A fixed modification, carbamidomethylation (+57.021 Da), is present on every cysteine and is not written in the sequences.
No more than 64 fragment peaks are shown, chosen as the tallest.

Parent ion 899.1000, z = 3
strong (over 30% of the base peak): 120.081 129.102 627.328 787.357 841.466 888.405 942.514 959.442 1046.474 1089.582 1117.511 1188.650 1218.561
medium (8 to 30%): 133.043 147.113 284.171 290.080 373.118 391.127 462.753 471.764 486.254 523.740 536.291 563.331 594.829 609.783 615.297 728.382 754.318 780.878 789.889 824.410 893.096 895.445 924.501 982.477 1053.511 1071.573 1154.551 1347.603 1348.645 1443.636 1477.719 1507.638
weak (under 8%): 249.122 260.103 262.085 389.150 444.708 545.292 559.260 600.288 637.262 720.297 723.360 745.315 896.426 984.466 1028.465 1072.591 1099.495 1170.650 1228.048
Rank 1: KIEDELITFVCETASATCPM(+15.99)VHK
Reliability: 0.99
Modified residues: oxidation on M20
Molecular formula: C115H187N29O39S3
Explained intensity: 93%
Backbone bonds with an ion: 17 of 22
Fragment matches:
- y9, 1046.474
- b10, 1188.650
- b7, 841.466
- y7, 888.405
- b9, 1089.582
- y5, 627.328
- imm F, 120.081
- b8, 942.514
- y10, 1117.511
- y8, 959.442
- y1-H2O, 129.102
- y11, 1218.561
- y6, 787.357
- internal CET-H2O, 373.118
- y9-CH4SO, 982.477
- imm C(cam), 133.043
- b9-H2O++, 536.291
- b6, 728.382
- b8-H2O, 924.501
- y13, 1507.638
- internal CE, 290.080
- y2, 284.171
- y12, 1347.603
- internal CET, 391.127
- b8-H2O++, 462.753
- y9++, 523.740
- y10-CH4SO, 1053.511
- y7-CH4SO, 824.410
- y13++, 754.318
- b10++, 594.829
- b16-H2O++, 895.445
- b9-H2O, 1071.573
- b8++, 471.764
- y5-CH4SO, 563.331
- b12, 1477.719
- y13-CH4SO, 1443.636
- b4, 486.254
- y11++, 609.783
- b13-H2O++, 780.878
- b13++, 789.889
- prec-H2O+++, 893.096
- y1, 147.113
- b5, 615.297
- y7++, 444.708
- internal TC, 262.085
- y9-H2O, 1028.465
- internal TF, 249.122
- b9++, 545.292
- y10-H2O, 1099.495
- y10++, 559.260
- internal VCE, 389.150
- y6-CH4SO, 723.360
- y13-H2O++, 745.315

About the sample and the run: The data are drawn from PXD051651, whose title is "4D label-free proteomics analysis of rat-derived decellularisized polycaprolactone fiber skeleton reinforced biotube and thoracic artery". Sample from Rattus norvegicus. The sample: material: decellularized polycaprolactone fiber reinforced biotube. Digestion enzyme: trypsin. Instrument: Orbitrap Fusion, HCD.